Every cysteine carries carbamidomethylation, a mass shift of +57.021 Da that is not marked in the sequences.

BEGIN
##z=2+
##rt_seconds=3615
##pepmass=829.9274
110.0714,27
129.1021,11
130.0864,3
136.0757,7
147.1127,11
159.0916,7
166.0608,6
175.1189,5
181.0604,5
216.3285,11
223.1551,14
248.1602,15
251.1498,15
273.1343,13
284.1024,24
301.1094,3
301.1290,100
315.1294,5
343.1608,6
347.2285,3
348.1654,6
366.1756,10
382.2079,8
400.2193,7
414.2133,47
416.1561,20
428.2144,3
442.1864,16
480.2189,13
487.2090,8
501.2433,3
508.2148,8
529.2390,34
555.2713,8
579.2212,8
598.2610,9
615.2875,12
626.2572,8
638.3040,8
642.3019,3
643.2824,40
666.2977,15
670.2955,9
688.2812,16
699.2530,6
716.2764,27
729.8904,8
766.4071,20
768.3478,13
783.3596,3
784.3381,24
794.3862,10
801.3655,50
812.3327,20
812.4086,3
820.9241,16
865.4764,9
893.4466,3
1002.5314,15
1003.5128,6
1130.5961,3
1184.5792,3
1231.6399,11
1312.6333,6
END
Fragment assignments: immonium H 110.0714 | y1-H2O 129.1021 | y1-NH3 130.0864 | immonium Y 136.0757 | y1 147.1127 | y2 248.1602 | b4 315.1294 | y3 347.2285 | a5 400.2193 | b5 428.2144 | y14^2 729.8904 | y7 766.4071 | b8 794.3862 | precursor-H2O^2 820.9241 | y8 865.4764 | b9 893.4466 | y9 1002.5314 | y10 1130.5961 | b12 1184.5792 | y11 1231.6399 | b13 1312.6333
Rank 1: EAGGITQHVGAYQVTK [99%]
Chemical formula: C72H115N21O24; Monoisotopic mass: 1657.8424 Da; Precursor error: -1.3 ppm; Bonds covered: 11 of 15; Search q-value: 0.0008

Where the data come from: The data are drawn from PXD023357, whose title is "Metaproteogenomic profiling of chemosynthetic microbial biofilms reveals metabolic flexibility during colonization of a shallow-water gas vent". Sample conditions: organism: microbial mat metagenome (Epsilon- and Gammaproteobacteria); material: filamentous microbial biofilm; setting: shallow-water marine gas vent, about 3 m depth; extract: total protein, Laemmli buffer and urea, in-gel trypsin digest; method: label-free nanoLC-MS/MS, C18, Q Exactive HF, data-dependent acquisition. Proteins were proteolysed with trypsin.